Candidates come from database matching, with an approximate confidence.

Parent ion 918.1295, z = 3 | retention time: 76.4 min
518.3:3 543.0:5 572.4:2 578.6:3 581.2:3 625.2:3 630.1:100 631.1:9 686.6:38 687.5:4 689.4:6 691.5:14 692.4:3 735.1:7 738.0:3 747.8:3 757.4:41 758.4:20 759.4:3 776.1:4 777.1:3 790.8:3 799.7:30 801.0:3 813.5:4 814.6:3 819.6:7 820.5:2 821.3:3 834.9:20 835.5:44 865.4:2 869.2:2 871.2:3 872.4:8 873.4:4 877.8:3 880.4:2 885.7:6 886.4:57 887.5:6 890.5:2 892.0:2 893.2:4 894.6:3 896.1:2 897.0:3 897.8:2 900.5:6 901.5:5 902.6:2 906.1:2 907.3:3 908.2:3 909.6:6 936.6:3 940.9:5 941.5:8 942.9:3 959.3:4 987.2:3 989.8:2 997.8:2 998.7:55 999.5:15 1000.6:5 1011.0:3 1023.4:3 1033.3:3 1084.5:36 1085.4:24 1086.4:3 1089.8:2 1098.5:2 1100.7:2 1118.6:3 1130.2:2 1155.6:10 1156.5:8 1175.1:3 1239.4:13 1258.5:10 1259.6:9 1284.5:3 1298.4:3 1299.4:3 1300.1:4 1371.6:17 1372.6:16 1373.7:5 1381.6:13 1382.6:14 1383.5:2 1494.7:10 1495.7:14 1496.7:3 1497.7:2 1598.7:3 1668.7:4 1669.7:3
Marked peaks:
| m/z | ion |
|---|---|
| 518.3 | y4 |
| 757.4 | y7 +PAA |
| 872.4 | y8 +D |
| 1084.5 | y10 +PD |
| 1155.6 | y11 +A |
| 1284.5 | y12 +E |
| 1381.6 | y13 +P |
| 691.5 | y13++ |
| 1494.7 | y14 +L |
| 747.8 | y14++ |
| 689.4 | b4 |
| 1258.5 | b8 |
| 630.1 | b8++ |
| 1371.6 | b9 +L |
| 686.6 | b9++ |
| 799.7 | b11++ +PE |
| 834.9 | b12++ +A |
| 998.7 | b15++ +PDD |
| 1239.4 | b20++ |
| 758.4 | y7 iso1 |
| 873.4 | y8 iso1 |
| 1085.4 | y10 iso1 |
| 1156.5 | y11 iso1 |
| 1259.6 | b8 iso1 |
| 1372.6 | b9 iso1 |
| 1382.6 | y13 iso1 |
Assignment: [TMT6plex]-SRSELC[Nethylmaleimide]LDLPEAPDDPAALETR
Conf.: 0.99
Runners-up: none
Mods: a TMT 6/10/11-plex tag on the N-terminus and N-ethylmaleimide on C6
Monoisotopic mass: 2751.3588 Da
Precursor error: +2.9 ppm
Bonds covered: 10 of 21
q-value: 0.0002
Protein's organism: Mus musculus
Neutral mass: 2751.367 Da
Stretches of unproven order: S1-E4, L5-D8, P13-D14, P16-A18, L19-E20, T21-R22

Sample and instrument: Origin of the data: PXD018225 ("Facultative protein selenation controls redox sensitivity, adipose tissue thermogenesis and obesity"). The sample was prepared from Mus musculus. enzyme=trypsin. Precursors were fragmented using CID; instrument: LTQ Orbitrap Velos. Fragment masses are of low resolution, good to about 0.5 m/z.